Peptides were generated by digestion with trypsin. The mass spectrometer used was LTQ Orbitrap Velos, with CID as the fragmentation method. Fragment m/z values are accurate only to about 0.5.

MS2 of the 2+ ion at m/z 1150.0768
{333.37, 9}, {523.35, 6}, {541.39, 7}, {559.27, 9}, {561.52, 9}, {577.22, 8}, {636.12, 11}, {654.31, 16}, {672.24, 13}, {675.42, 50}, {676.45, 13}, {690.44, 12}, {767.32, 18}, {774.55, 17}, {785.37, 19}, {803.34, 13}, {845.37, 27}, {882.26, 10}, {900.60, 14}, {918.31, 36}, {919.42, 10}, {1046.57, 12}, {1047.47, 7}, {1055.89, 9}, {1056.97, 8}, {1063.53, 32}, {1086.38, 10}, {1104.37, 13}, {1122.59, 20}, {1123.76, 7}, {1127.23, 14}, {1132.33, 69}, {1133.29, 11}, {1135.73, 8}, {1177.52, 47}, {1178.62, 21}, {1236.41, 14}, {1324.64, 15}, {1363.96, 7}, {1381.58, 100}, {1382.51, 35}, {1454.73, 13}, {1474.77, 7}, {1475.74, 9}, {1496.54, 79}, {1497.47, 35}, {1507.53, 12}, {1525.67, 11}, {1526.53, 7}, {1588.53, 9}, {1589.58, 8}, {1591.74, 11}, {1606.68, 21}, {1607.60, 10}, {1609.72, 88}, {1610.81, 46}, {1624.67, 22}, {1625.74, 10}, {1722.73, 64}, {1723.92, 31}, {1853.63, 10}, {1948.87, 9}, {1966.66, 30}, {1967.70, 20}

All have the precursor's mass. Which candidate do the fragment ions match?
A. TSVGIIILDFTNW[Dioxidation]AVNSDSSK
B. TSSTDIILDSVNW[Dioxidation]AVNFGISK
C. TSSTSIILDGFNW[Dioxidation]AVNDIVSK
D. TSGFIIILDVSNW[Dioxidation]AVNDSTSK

TSSTSIILDGFNW[Dioxidation]AVNDIVSK, labeled C.

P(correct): 90%
Marked peaks:
333.37: y3
559.27: b6-H2O
577.22: b6
672.24: b7-H2O
675.42: y6
676.45: y6 M+1
690.44: b7
774.55: y7
785.37: b8-H2O
803.34: b8
845.37: y8
918.31: b9
919.42: b9 M+1
1046.57: y9-NH3
1047.47: y9-NH3 M+1
1055.89: y19++
1063.53: y9
1104.37: b11-H2O
1122.59: b11
1123.76: b11 M+1
1177.52: y10
1178.62: y10 M+1
1236.41: b12
1324.64: y11
1381.58: y12
1382.51: y12 M+1
1454.73: b13
1496.54: y13
1497.47: y13 M+1
1507.53: b14-H2O
1525.67: b14
1526.53: b14 M+1
1591.74: y14-H2O
1606.68: b15-H2O
1607.60: b15-H2O M+1
1609.72: y14
1610.81: y14 M+1
1624.67: b15
1625.74: b15 M+1
1722.73: y15
1723.92: y15 M+1
1853.63: b17
1948.87: b18-H2O
1966.66: b18
1967.70: b18 M+1